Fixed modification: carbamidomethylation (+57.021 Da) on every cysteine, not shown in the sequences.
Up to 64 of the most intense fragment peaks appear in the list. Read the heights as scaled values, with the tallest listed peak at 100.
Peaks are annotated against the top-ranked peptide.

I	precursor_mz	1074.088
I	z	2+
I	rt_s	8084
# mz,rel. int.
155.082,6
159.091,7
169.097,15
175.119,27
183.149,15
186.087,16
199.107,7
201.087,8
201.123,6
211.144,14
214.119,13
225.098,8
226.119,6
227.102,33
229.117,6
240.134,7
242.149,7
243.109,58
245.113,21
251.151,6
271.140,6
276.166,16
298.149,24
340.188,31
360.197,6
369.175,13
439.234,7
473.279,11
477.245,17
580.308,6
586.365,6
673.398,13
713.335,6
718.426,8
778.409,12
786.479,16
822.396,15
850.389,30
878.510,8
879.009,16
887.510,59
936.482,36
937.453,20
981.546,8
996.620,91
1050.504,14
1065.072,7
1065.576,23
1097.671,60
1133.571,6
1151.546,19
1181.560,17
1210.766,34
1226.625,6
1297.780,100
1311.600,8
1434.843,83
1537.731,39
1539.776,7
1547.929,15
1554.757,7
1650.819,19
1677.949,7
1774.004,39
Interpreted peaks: y1 +R at 175.12; y3 +QG at 360.20; y4 +L at 473.28; y5 +I at 586.37; y6 +S at 673.40; y7 +L at 786.48; y9 +PI at 996.62; y10 +T at 1097.67; y11 +L at 1210.77; y12 +S at 1297.78; y13 +H at 1434.84; y14 +L at 1547.93; y16 +PE at 1774.00; y16^2 at 887.51; y18^2 +GM at 981.55; b2 +AN at 186.09; b3 +G at 243.11; b7 at 713.34; b8 +H at 850.39; b10 +SL at 1050.50; b11 +T at 1151.55; y16-H2O^2 at 878.51; y16-NH3^2 at 879.01; b3-H2O at 225.10; a8 at 822.40; parent-H2O^2 at 1065.07; parent-NH3^2 at 1065.58; int. PI-CO at 183.15; int. TP at 199.11; int. SL at 201.12; int. PI at 211.14; int. PE at 227.10; int. LQ at 242.15; int. LH at 251.15; int. PEL at 340.19; int. PELH at 477.25
Candidate: ANGMPELHSLTPILSILQGR - very strong, 99%
PTMs: none
Monoisotopic mass: 2146.1569 Da
Intensity explained: 72%
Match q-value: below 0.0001
Residues the ladder does not order: A1-N2, P5-E6, P12-I13, Q18-G19

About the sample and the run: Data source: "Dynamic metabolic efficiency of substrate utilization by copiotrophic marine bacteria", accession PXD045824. Species in the dataset: Alteromonas macleodii and Ruegeria pomeroyi DSS-3. Sample details: strain: DSS-3; material: cells; medium: glucose + acetate. Proteins were cut into peptides with trypsin. Instrument for these spectra: Orbitrap Fusion.